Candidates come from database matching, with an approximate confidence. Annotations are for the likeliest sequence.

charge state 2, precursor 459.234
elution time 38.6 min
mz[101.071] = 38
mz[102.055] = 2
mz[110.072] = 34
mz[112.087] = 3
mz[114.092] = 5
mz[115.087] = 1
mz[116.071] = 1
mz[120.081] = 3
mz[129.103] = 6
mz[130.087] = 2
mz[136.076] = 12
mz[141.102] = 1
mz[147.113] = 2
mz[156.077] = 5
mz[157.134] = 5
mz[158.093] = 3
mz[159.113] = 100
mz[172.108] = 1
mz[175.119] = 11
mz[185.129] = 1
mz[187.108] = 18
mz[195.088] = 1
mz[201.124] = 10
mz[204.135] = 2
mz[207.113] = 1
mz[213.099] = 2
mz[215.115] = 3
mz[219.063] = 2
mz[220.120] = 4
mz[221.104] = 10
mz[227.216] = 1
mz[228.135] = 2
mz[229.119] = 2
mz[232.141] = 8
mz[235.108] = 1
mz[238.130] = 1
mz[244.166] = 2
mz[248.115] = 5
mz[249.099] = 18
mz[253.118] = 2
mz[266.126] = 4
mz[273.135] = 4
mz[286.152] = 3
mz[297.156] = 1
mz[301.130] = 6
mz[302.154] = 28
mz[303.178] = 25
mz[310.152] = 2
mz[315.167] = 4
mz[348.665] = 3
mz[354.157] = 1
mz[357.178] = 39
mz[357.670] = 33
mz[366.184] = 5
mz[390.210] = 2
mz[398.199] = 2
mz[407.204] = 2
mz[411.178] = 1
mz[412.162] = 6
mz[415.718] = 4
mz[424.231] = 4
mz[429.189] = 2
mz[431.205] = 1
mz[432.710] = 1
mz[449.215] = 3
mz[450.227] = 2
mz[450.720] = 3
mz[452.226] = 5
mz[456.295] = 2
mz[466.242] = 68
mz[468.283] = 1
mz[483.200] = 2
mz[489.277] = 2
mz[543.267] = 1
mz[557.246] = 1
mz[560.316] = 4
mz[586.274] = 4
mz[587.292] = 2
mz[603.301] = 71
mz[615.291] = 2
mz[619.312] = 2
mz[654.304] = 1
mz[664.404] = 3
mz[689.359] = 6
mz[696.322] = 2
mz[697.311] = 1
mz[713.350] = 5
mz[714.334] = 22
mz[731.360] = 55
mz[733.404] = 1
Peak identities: 159.113 is a2, 603.301 is y5, 466.242 is y4, 731.360 is y6, 101.071 is imm. Q, 110.072 is imm. H, 357.670 is y6-NH3++, 302.154 is y5++, 303.178 is y3, 714.334 is y6-NH3, 187.108 is b2, 136.076 is imm. Y, 175.119 is y1, 232.141 is y2, 301.130 is internal HY, 366.184 is y6++, 452.226 is b4, 315.167 is b3, 586.274 is y5-NH3, 424.231 is a4, 266.126 is internal QH, 415.718 is y7++, 273.135 is internal HY-CO, 449.215 is y4-NH3, 112.087 is imm. R-NH3, 158.093 is y1-NH3, 215.115 is y2-NH3, 450.720 is p-NH3++, 286.152 is y3-NH3, 429.189 is internal QHY, 228.135 is internal VQ, 407.204 is y7-NH3++, 587.292 is a5, 615.291 is b5, 450.227 is p-H2O++, 235.108 is internal YA, 207.113 is internal YA-CO, 238.130 is internal QH-CO, 297.156 is b3-H2O
Ranking:
* SVQHYAGR - near certain, 99%
Molecular formula: C39H60N14O12 | Explained intensity: 76% | Bonds covered: 7 of 7 | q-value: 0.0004 | Source protein: Myosin-11a isoform X1 (myh11a, A0A8M9QFE6) | Location: 583-590

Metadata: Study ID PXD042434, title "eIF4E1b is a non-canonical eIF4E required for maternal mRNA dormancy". The sample was sourced from Danio rerio. Digest: trypsin. Spectra were acquired by HCD fragmentation.